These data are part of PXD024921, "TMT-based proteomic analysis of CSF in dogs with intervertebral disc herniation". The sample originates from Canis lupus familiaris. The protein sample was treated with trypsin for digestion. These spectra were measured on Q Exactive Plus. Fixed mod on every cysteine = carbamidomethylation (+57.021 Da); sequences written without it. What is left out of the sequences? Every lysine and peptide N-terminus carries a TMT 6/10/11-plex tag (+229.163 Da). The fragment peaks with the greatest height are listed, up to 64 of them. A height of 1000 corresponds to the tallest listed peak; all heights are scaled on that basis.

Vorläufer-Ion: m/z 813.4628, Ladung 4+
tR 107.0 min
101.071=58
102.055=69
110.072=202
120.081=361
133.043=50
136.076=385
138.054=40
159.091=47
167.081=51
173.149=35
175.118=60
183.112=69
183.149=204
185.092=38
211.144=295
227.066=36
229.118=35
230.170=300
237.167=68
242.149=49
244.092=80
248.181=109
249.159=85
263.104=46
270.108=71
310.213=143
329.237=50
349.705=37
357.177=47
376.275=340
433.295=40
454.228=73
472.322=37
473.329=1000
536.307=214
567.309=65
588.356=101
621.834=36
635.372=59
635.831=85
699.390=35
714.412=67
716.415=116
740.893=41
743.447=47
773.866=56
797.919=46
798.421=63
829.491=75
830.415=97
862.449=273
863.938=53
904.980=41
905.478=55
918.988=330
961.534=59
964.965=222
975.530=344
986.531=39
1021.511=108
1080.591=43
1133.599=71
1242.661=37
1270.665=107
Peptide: VVSLDENFHPLNELIPLVYIQDPK - 0.99
Mass error: +5.1 ppm
Share of listed intensity explained: 76%
Bond coverage: 16 of 23
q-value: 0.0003
Organism: Canis lupus
Stretches of unproven order: V2-D5, E6-N7, P10-L11, P16-L17, V18-Y19
Fragment annotation:
m/z 376.275: y1
m/z 473.329: y2
m/z 237.167: y2^2
m/z 588.356: y3
m/z 716.415: y4
m/z 829.491: y5
m/z 329.237: b1
m/z 743.447: b5
m/z 986.531: b7
m/z 1133.599: b8
m/z 1270.665: b9
m/z 635.831: b9^2
m/z 740.893: b11^2
m/z 797.919: b12^2
m/z 862.449: b13^2
m/z 918.988: b14^2
m/z 975.530: b15^2
m/z 1080.591: b17^2
m/z 699.390: y4-17
m/z 349.705: y4-18^2
m/z 1242.661: a9
m/z 183.149: PL-28 internal
m/z 211.144: PL internal
m/z 229.118: LD internal
m/z 242.149: IQ internal
m/z 244.092: EN internal
m/z 310.213: PLV internal
m/z 357.177: LNE internal
m/z 454.228: PLNE internal
m/z 567.309: PLNEL internal
m/z 714.412: PLVYIQ internal
m/z 101.071: Imm-Q
m/z 102.055: Imm-E
m/z 110.072: Imm-H
m/z 120.081: Imm-F
m/z 136.076: Imm-Y
m/z 230.170: whole tag
m/z 798.421: b12^2 isotope